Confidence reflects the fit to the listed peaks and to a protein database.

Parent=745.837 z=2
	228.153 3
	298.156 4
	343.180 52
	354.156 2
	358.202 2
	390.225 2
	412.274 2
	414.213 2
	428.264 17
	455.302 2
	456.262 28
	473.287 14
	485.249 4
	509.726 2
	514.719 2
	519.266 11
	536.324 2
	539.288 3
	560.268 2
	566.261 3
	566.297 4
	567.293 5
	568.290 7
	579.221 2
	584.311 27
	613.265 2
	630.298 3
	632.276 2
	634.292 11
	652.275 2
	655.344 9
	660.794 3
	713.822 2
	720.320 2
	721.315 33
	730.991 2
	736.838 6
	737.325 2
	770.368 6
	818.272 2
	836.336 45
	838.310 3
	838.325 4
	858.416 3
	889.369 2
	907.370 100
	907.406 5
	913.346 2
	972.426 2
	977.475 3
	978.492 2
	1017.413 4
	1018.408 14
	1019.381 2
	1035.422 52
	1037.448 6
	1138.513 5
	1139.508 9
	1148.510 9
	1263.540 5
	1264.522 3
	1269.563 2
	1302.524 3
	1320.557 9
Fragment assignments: y6 at 721.315; y7 +D at 836.336; y8 +A at 907.370; y9 +Q at 1035.422; y10 +L at 1148.510; y11 +D at 1263.540; y11^2+ at 632.276; y12 +G at 1320.557; y12^2+ at 660.794; b5 at 584.311; b6 +A at 655.344; b7 +D at 770.368; b9 +SD at 972.426; y8-18 at 889.369; y9-18 at 1017.413; y9-17 at 1018.408; y12-17^2+ at 652.275; b5-18 at 566.297; precursor-18^2+ at 736.838; precursor-17^2+ at 737.325
Rank 1: [Carbamidomethyl]-LGDLQADSDESQR
ID confidence: moderate, 80%
Alternative assignments: something unlisted [very weak, 20%]
Precursor neutral mass: 1489.659 Da

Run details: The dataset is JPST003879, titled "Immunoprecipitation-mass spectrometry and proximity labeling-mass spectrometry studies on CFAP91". The origin of the sample is Mus musculus. Conditions of this sample: method: nanoLC-MS/MS, timsTOF Pro. Enzyme: trypsin.